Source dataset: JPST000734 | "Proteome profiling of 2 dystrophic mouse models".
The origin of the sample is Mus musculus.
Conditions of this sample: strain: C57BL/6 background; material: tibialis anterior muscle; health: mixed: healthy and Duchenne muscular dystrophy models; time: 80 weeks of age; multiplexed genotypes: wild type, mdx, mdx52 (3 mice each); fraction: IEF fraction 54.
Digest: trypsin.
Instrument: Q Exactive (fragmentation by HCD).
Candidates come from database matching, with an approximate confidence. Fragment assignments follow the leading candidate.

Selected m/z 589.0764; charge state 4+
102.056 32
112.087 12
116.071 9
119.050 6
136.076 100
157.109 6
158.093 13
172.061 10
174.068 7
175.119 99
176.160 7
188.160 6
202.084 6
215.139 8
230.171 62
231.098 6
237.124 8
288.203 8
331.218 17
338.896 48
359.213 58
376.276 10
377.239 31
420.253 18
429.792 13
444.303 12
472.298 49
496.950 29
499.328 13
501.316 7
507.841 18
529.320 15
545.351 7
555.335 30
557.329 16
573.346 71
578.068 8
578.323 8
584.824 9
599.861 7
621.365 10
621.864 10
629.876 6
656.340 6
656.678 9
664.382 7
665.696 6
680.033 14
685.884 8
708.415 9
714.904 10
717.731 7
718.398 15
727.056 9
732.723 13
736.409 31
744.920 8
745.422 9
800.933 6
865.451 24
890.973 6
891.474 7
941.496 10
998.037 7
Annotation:
102.056 → immonium E
112.087 → immonium R-NH3
136.076 → immonium Y
157.109 → y1-H2O
158.093 → y1-NH3
175.119 → y1
215.139 → internal-LT
230.171 → intact tag
231.098 → internal-Q(deam)T
288.203 → y2
331.218 → a1
338.896 → y6+++
359.213 → b1
377.239 → y7+++
420.253 → y8+++
429.792 → y5++
444.303 → a2
472.298 → b2
496.950 → y10+++
499.328 → y6-NH3++
501.316 → y4
507.841 → y6++
545.351 → a3
555.335 → b3-H2O
573.346 → b3
584.824 → p-NH3++++
621.365 → y8-NH3++
621.864 → y8-NH3++ iso1
629.876 → y8++
656.340 → b12+++
656.678 → b12+++ iso1
665.696 → y14+++
685.884 → y9-NH3++
708.415 → a4
718.398 → b4-H2O
727.056 → b14+++
736.409 → b4
744.920 → y10++
745.422 → y10++ iso1
800.933 → y11-NH3++
865.451 → b5
890.973 → y12++
891.474 → y12++ iso1
941.496 → y13++
998.037 → y14++
Candidate sequences:
1. (tmt)-ELTYQ(deam)TEEDRK(tmt)NVLR (confident)
Modified residues: a TMT 6/10/11-plex tag on the N-terminus, deamidation on Q5 and a TMT 6/10/11-plex tag on K11; Monoisotopic mass: 2352.2691 Da; Precursor error: +3.1 ppm; Explained intensity: 85%; Cleavages seen: 13 of 14; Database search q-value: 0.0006; Precursor neutral mass: 2352.276 Da; Residues whose order the peaks leave open: T6-E7